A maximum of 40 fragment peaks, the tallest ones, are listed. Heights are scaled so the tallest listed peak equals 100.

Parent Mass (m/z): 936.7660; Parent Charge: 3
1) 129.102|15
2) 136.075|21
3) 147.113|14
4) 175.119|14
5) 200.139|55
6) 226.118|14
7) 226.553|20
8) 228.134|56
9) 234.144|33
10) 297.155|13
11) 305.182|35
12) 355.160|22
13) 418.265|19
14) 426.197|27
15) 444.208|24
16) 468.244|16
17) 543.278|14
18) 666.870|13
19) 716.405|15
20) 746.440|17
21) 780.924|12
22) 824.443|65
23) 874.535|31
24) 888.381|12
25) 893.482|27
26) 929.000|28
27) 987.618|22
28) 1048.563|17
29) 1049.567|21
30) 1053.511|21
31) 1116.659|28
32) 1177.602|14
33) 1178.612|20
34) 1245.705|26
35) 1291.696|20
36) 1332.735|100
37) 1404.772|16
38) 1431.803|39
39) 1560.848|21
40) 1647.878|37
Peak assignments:
147.113 → y1
893.482 → y8
1053.511 → y9
129.102 → y1-H2O
136.075 → Imm-Y
Proposed peptide: IGLLDC[+57.0215]IEC[+57.0215]GSC[+57.0215]TYIC[+57.0215]PANVEHVK
Certainty: tentative

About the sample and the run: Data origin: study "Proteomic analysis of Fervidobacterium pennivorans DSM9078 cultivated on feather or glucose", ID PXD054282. Organism(s): Fervidobacterium pennivorans DSM 9078. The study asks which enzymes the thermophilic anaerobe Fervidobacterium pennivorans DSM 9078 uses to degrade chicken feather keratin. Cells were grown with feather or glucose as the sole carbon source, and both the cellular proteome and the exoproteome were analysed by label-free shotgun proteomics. Sample details: strain: DSM 9078; genome: CP003260. Protease for the digest: trypsin. The instrument was Orbitrap Exploris 480.